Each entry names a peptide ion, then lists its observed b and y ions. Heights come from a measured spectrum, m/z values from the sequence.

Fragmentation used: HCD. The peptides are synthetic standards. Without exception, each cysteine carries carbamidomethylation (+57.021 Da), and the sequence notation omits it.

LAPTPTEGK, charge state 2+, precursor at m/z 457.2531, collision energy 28
147.11[3] y1; 185.13[134] b2; 204.13[35] y2; 266.14[22] y5++; 282.18[2] b3
316.67[7] y6++; 333.18[9] y3; 365.19[999] y7++; 383.23[2] b4; 400.71[29] y8++
434.22[8] y4; 531.28[370] y5; 632.33[50] y6; 729.38[230] y7; 800.41[16] y8

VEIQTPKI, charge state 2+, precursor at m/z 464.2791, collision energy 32
132.10[110] y1; 229.12[740] b2; 260.20[190] y2; 342.20[39] b3; 357.25[999] y3
458.30[411] y4; 586.36[215] y5; 699.44[665] y6; 828.48[495] y7

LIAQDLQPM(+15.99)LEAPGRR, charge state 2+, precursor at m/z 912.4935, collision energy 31
175.12[800] y1; 227.18[326] b2; 298.21[87] b3; 426.27[110] b4; 485.29[204] y4
521.78[153] y9++; 541.30[300] b5; 556.33[433] y5; 642.35[999] y11++; 654.38[162] b6
782.44[273] b7; 799.41[142] y14++; 879.49[81] b8; 1042.55[208] y9

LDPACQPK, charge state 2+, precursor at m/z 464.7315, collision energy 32
147.11[218] y1; 229.12[155] b2; 244.17[152] y2; 350.68[999] y6++; 397.21[49] b4
408.19[94] y7++; 532.25[186] y4; 603.29[226] y5; 700.34[462] y6

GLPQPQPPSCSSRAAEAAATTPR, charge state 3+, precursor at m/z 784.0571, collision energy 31
175.12[11] y1; 268.17[15] b3; 396.22[22] b4; 621.34[11] b6; 687.38[13] y7
816.89[49] y16++; 865.42[590] y17++; 903.43[14] b18++; 929.45[31] y18++; 977.97[999] y19++
1042.00[26] y20++; 1090.53[52] y21++

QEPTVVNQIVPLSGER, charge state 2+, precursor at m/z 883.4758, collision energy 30
175.12[108] y1; 258.11[175] b2; 448.22[83] y4; 555.28[82] b5; 658.35[999] y6
754.93[237] y14++; 757.42[422] y7; 870.50[291] y8; 998.56[155] y9; 1112.61[534] y10
1211.67[537] y11; 1310.74[70] y12; 1508.84[265] y14

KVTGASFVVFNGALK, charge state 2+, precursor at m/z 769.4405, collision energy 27
147.11[323] y1; 228.17[144] b2; 260.20[103] y2; 329.22[56] b3; 388.26[64] y4
457.28[98] b5; 502.30[92] y5; 544.31[51] b6; 604.33[179] b12++; 649.37[228] y6
691.38[72] b7; 705.39[58] y14++; 748.44[328] y7; 790.45[172] b8; 847.50[329] y8
889.51[87] b9; 994.57[192] y9; 1081.60[346] y10; 1209.66[346] y12; 1310.71[999] y13
1409.78[296] y14

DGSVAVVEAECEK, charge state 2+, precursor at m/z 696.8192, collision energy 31
147.11[650] y1; 173.06[102] b2; 260.09[438] b3; 276.16[567] y2; 359.16[159] b4
430.19[366] b5; 436.19[385] y3; 565.23[248] y4; 636.27[424] y5; 765.31[579] y6
864.38[968] y7; 963.45[823] y8; 1034.48[999] y9

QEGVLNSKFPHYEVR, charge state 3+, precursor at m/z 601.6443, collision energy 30
175.12[197] y1; 258.11[121] b2; 274.19[218] y2; 315.13[24] b3; 352.18[225] y5++
400.71[350] y6++; 403.23[50] y3; 474.24[121] y7++; 538.29[90] y8++; 566.29[247] y4
581.80[172] y9++; 638.83[467] y10++; 695.37[540] y11++; 703.35[136] y5; 773.41[397] y13++
800.40[999] y6; 837.93[54] y14++; 947.47[437] y7

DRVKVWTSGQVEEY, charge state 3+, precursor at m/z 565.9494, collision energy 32
182.08[999] y1; 272.14[33] b2; 311.12[48] y2; 371.20[18] b3; 486.77[23] b8++
499.30[45] b4; 579.31[347] b10++; 598.37[92] b5; 628.84[139] b11++; 693.36[138] b12++
757.88[73] b13++; 784.45[51] b6

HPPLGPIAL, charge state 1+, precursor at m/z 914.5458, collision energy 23
235.12[25] b2; 413.28[7] y4; 445.26[31] b4; 470.30[9] y5; 502.28[36] b5
680.43[271] y7; 712.41[29] b7; 777.49[999] y8; 783.45[61] b8

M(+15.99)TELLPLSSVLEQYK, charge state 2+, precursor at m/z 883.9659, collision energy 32
147.11[12] y1; 249.09[480] b2; 310.18[32] y2; 378.13[392] b3; 438.23[48] y3
491.22[426] b4; 567.28[75] y4; 582.32[27] y10++; 604.30[65] b5; 638.86[7] y11++
680.36[102] y5; 701.35[6] b6; 779.43[29] y6; 866.46[48] y7; 901.47[3] b8
953.49[91] y8; 1066.58[37] y9; 1163.63[999] y10; 1276.71[152] y11; 1389.80[60] y12
1518.84[24] y13; 1619.89[7] y14